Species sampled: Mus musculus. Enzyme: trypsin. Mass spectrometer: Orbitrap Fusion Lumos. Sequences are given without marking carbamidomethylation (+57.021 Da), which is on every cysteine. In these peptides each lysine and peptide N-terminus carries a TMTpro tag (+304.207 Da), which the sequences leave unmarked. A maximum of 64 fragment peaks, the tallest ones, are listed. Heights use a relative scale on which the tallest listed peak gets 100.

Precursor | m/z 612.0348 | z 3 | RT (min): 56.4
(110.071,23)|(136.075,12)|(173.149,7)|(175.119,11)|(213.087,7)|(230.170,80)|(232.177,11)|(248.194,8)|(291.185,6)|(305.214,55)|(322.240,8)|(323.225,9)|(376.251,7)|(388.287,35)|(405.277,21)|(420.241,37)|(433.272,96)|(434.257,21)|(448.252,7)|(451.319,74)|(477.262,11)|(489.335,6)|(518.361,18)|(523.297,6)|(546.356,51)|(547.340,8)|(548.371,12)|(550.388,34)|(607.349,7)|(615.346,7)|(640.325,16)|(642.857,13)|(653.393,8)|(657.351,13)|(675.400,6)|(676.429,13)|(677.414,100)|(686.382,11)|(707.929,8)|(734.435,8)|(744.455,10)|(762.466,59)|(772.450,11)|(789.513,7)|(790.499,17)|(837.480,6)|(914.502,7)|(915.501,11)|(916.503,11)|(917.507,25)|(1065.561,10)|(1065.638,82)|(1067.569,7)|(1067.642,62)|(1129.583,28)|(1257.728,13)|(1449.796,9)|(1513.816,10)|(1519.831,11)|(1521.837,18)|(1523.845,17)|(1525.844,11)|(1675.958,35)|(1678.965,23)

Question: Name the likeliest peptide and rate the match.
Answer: DGYKPDVK
Estimated probability: 0.99

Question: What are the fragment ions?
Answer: 136.08 imm. Y, 305.21 whole tag, 420.24 b1, 451.32 y1, 477.26 b2, 550.39 y2, 640.33 b3, 642.86 b6^2+, 707.93 y7^2+, 744.46 y4-18, 762.47 y4

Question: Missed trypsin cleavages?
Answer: No missed sites.

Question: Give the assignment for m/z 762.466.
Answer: The peak at m/z 762.466 is assigned to y4, which represents the last 4 residues (PDVK), charge 1+.